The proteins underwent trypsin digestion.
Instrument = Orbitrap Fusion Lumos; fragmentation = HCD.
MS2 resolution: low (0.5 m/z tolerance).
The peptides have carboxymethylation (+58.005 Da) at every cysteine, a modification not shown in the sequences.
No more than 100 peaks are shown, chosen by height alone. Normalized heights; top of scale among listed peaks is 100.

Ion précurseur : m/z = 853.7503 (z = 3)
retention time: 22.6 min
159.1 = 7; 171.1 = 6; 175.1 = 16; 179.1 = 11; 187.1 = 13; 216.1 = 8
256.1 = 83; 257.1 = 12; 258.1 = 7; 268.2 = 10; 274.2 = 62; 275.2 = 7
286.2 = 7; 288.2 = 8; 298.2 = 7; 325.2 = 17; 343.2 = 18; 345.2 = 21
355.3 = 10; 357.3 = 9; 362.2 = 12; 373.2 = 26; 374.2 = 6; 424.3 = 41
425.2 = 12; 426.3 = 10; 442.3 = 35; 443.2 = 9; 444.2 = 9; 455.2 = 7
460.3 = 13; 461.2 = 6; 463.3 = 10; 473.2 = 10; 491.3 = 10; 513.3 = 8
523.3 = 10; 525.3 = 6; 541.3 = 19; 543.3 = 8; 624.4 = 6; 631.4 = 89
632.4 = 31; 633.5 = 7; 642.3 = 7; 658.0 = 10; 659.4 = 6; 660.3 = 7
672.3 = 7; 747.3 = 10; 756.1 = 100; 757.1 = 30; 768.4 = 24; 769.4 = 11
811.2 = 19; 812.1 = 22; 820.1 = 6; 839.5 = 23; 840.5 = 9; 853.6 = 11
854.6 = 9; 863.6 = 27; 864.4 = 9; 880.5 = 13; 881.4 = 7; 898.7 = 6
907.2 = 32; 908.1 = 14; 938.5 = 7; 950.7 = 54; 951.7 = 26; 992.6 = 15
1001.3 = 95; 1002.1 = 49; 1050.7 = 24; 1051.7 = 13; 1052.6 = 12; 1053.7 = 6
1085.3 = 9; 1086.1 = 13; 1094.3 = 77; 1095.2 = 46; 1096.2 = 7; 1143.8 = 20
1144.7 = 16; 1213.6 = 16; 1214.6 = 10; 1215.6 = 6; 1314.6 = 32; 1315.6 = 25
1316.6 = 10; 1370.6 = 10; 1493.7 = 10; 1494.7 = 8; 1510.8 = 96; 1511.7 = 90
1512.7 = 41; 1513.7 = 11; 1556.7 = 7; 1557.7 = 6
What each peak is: y3 362.2 | y4 463.3 | y6 631.4 | y7 768.4 | y8 839.5 | y9 938.5 | y10 1052.6 | y11 1213.6 | y12 1314.6 | y12²⁺ 658.0 | y14 1510.8 | y14²⁺ 756.1 | y15²⁺ 820.1 | y16²⁺ 863.6 | y17²⁺ 907.2 | y18²⁺ 950.7 | y19²⁺ 1001.3 | y20²⁺ 1050.7 | y21²⁺ 1094.3 | y22²⁺ 1143.8 | b2 175.1 | b3 274.2 | b4 373.2 | b5 460.3 | b7 660.3 | b11²⁺ 525.3 | y14-NH3 1493.7 | b3-H2O 256.1 | b4-H2O 355.3 | b5-H2O 442.3 | b6-H2O 541.3 | b7-H2O 642.3 | y3-NH3 or a4 345.2 | b4 iso1 374.2 | b5-H2O iso1 443.2 | y6 iso1 632.4 | y7 iso1 769.4 | y8 iso1 840.5 | y10 iso1 1053.7 | y11 iso1 1214.6 | y12 iso1 1315.6 | y14-NH3 iso1 1494.7 | y14 iso1 1511.7
Potential peptides:
#1 SSVVSVTSSSQPVTCNVAHPATNTK (prob. 99%)
Mods: only the fixed ones
Chemical formula: C105H175N31O41S
Matched intensity: 64%
Bond coverage: 19 of 24
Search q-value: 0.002
Order taken from the database: P12-V13, P20-A21, N23-K25